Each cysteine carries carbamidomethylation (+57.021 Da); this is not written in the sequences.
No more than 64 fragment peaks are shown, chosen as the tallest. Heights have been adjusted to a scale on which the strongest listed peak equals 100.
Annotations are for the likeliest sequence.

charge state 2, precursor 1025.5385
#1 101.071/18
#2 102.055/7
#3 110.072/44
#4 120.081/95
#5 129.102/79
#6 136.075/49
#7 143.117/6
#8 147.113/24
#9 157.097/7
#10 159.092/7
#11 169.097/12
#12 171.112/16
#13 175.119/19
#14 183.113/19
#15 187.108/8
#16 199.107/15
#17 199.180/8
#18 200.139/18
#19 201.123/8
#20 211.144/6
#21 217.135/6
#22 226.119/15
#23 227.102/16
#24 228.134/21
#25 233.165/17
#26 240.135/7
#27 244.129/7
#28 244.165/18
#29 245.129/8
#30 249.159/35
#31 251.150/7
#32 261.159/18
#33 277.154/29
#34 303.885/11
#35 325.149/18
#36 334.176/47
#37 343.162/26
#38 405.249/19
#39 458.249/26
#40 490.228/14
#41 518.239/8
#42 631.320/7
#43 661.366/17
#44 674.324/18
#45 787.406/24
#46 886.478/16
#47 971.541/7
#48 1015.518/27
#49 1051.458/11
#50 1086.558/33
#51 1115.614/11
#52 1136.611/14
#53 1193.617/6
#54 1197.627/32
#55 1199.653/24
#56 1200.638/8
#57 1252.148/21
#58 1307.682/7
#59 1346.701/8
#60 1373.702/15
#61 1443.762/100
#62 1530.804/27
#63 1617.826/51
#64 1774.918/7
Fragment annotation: y1 +R = 175.119, y3 +PW = 458.249, y5 +SE = 674.324, y6 +L = 787.406, y7 +V = 886.478, y8 +E = 1015.518, y9 +A = 1086.558, y10 +L = 1199.653, y11 +F = 1346.701, y12 +P = 1443.762, y13 +S = 1530.804, y14 +S = 1617.826, b2 +YL = 277.154, b3 +G = 334.176, a2 = 249.159, internal-GV-CO = 129.102, internal-LG-CO = 143.117, internal-GV = 157.097, internal-VS-H2O = 169.097, internal-LG = 171.112, internal-LS-H2O = 183.113, internal-VS = 187.108, internal-EP-CO = 199.107, internal-LS = 201.123, internal-PF-CO = 217.135, internal-GVS-H2O = 226.119, internal-EP = 227.102, internal-FL-CO = 233.165, internal-GVS = 244.129, internal-PF = 245.129, internal-FL = 261.159, E immonium = 102.055, F immonium = 120.081, Y immonium = 136.075, W immonium = 159.092
Candidate sequences:
* YLGVSSPFLAEVLSEPWR (prob. 99%)
Mods: none
Mass error: +2.6 ppm
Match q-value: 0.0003
Protein: Carnitine O-palmitoyltransferase 1, muscle isoform (CPT1B, Q92523)
Residues: 666-683
Organism: Homo sapiens
Neutral mass: 2049.062 Da
Residues the ladder does not order: Y1-L2, S14-E15, P16-W17

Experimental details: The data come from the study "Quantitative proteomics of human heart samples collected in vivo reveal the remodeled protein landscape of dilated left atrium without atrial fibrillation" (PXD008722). The origin of the sample is Homo sapiens. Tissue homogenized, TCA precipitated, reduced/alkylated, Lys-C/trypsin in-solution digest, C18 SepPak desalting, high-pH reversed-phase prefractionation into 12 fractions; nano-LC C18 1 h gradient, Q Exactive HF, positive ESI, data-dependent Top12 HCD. Sample conditions: material: right atrium biopsy; clinical group: mitral valve regurgitation; fraction: 6. For digestion, trypsin was used. The method of fragmentation was HCD.